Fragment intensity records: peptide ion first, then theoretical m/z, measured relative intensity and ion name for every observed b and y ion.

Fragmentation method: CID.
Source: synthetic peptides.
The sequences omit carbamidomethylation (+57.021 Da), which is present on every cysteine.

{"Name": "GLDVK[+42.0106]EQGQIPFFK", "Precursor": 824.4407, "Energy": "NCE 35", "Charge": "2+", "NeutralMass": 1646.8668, "mzs": [286.140, 294.181, 385.208, 441.250, 538.302, 555.314, 632.340, 651.386, 681.874, 684.356, 739.388, 779.445, 812.415, 836.466, 869.436, 964.525, 997.495, 1093.568, 1110.579, 1207.632, 1263.673, 1354.700, 1501.769], "intensities": [1, 4, 2, 2, 100, 5, 2, 11, 4, 5, 1, 2, 5, 10, 1, 8, 9, 25, 76, 2, 9, 5, 7], "annotation": ["b3", "y2", "b4", "y3", "y4", "b5", "y10++", "y5", "y11++", "b6", "y12++", "y6", "b7", "y7", "b8", "y8", "b9", "y9", "b10", "b11", "y10", "b12", "b13"]}

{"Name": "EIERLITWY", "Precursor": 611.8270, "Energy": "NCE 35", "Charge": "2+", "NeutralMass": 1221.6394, "mzs": [182.081, 243.134, 368.160, 426.242, 428.250, 469.208, 490.764, 521.290, 528.278, 582.292, 641.362, 695.376, 754.446, 851.477, 855.493, 980.520, 1041.573], "intensities": [9, 4, 42, 2, 1, 71, 2, 55, 4, 9, 8, 3, 100, 3, 47, 7, 30], "annotation": ["y1", "b2", "y2", "y6++", "b7++", "y3", "y7++", "b8++", "b4", "y4", "b5", "y5", "b6", "y6", "b7", "y7", "b8"]}

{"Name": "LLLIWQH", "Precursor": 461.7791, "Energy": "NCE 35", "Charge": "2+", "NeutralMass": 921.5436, "mzs": [156.077, 227.175, 284.135, 340.259, 348.695, 405.237, 453.344, 470.215, 583.299, 639.423, 696.383, 767.481, 809.467], "intensities": [10, 48, 2, 21, 12, 5, 24, 22, 35, 3, 100, 4, 2], "annotation": ["y1", "b2", "y2", "b3", "y5++", "y6++", "b4", "y3", "y4", "b5", "y5", "b6", "y6"]}

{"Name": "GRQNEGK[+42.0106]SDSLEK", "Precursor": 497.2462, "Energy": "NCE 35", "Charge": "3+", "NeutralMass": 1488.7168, "mzs": [147.113, 214.130, 228.619, 276.155, 293.141, 296.153, 321.651, 339.669, 342.188, 389.239, 406.704, 424.722, 450.220, 453.232, 456.231, 476.271, 507.734, 517.754, 551.250, 574.775, 585.274, 591.298, 607.792, 638.804, 642.295, 672.313, 678.330, 812.401, 848.436, 905.457], "intensities": [2, 3, 2, 5, 7, 3, 5, 8, 2, 26, 62, 13, 13, 14, 8, 8, 2, 2, 2, 1, 15, 19, 4, 1, 9, 12, 100, 3, 8, 7], "annotation": ["y1", "b2", "b4++", "y2", "b5++", "y5++", "b6++", "y6++", "b3", "y3", "b7++", "y7++", "b8++", "y8++", "b4", "y4", "b9++", "y9++", "b10++", "y10++", "b5", "y5", "b11++", "y11++", "b6", "b12++", "y6", "b7", "y7", "y8"]}

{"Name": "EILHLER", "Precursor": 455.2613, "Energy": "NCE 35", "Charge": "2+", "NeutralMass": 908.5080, "mzs": [175.119, 243.134, 247.142, 277.656, 304.162, 334.198, 356.218, 368.205, 390.740, 417.246, 493.277, 554.305, 606.361, 667.389, 735.404, 780.473], "intensities": [19, 28, 3, 46, 36, 100, 31, 6, 41, 98, 17, 81, 8, 100, 19, 8], "annotation": ["y1", "b2", "b4++", "y4++", "y2", "y5++", "b3", "b6++", "y6++", "y3", "b4", "y4", "b5", "y5", "b6", "y6"]}

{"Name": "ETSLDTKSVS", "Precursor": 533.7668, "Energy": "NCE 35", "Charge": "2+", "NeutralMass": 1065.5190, "mzs": [205.118, 231.098, 261.150, 292.150, 318.130, 375.206, 388.195, 418.722, 420.245, 431.214, 431.711, 469.245, 481.245, 521.293, 546.241, 636.320, 647.288, 749.404, 775.383, 836.436, 862.415, 961.484], "intensities": [7, 8, 3, 6, 4, 6, 1, 14, 24, 10, 6, 4, 100, 51, 6, 67, 12, 12, 7, 32, 18, 46], "annotation": ["y2", "b2", "y5++", "y3", "b3", "y7++", "b7++", "y8++", "y4", "b4", "b8++", "y9++", "b9++", "y5", "b5", "y6", "b6", "y7", "b7", "y8", "b8", "b9"]}

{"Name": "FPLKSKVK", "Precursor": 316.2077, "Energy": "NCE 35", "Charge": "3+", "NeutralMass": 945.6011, "mzs": [147.113, 231.158, 243.657, 245.128, 246.181, 287.173, 295.205, 351.747, 358.213, 374.276, 400.274, 400.755, 461.308, 486.307, 589.403], "intensities": [2, 3, 1, 5, 2, 1, 5, 21, 1, 1, 100, 50, 4, 2, 4], "annotation": ["y1", "y4++", "b4++", "b2", "y2", "b5++", "y5++", "y6++", "b3", "y3", "y7++", "b7++", "y4", "b4", "y5"]}

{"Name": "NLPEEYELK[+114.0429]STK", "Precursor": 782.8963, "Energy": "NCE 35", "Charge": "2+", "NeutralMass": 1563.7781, "mzs": [335.193, 577.330, 669.333, 690.414, 725.875, 819.457, 982.520, 1111.563, 1230.600, 1337.658], "intensities": [3, 2, 100, 2, 2, 2, 3, 2, 2, 9], "annotation": ["y3", "y4", "y10++", "y5", "y11++", "y6", "y7", "y8", "b9", "y10"]}